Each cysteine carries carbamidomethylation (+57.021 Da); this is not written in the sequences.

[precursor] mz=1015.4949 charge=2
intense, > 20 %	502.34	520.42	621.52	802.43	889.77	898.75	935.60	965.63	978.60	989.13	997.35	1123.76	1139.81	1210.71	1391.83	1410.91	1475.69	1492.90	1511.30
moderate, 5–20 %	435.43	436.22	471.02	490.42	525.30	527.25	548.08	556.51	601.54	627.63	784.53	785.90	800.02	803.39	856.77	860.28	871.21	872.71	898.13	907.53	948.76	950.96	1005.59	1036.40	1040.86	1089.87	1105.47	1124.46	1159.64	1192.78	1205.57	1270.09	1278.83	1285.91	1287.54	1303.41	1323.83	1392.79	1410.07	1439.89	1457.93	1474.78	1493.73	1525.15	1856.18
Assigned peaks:
- 520.42: y4+
- 621.52: y5+
- 935.60: y8+
- 1123.76: y10+
- 1210.71: y11+
- 1323.83: y12+
- 1410.91: y13+
- 898.75: y17++
- 907.53: b9+
- 502.34: y4-H2O+
- 1192.78: y11-H2O+
- 889.77: y17-H2O++
- 802.43: b8-H2O+
- 1391.83: b14-H2O+
Best match: FSPSSNSISSTSNLTPTFR (prob. 0.99)
Calculated mass: 2028.9752 Da | Precursor mass error: -0.0 ppm | Intensity explained: 43% | Protein's organism: Homo sapiens | Observed mass: 2028.975 Da | Residues the ladder does not order: F1-S2, P3-N6, S10-T11, S12-L14, P16-R19

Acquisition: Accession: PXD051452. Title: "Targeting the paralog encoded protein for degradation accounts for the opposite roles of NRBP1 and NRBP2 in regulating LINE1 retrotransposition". The sample originates from Homo sapiens. enzyme=trypsin. Expect fragment mass errors of up to 0.5 m/z.